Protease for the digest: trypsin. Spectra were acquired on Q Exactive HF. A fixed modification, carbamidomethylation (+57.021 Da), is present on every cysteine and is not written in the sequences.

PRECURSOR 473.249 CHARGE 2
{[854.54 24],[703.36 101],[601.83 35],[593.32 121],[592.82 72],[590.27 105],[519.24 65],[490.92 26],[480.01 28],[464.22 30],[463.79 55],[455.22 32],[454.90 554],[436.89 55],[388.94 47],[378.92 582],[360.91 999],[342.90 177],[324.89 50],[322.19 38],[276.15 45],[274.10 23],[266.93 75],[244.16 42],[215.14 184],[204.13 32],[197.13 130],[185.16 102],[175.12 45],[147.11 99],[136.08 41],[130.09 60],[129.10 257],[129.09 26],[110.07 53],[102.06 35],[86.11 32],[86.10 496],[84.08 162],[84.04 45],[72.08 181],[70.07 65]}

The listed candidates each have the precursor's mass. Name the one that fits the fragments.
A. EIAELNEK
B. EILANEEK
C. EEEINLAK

B: EILANEEK. Totals of matched b and y ions: 3 for A, 5 for B and 1 for C.

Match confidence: very high, 99%
Annotation:
- 84.04: E-18 immonium
- 84.08: K-17 immonium
- 86.10: L/I immonium
- 102.06: a1
- 129.10: y1-18
- 130.09: y1-17
- 147.11: y1
- 215.14: a2
- 276.15: y2
- 519.24: y4
- 590.27: y5
- 703.36: y6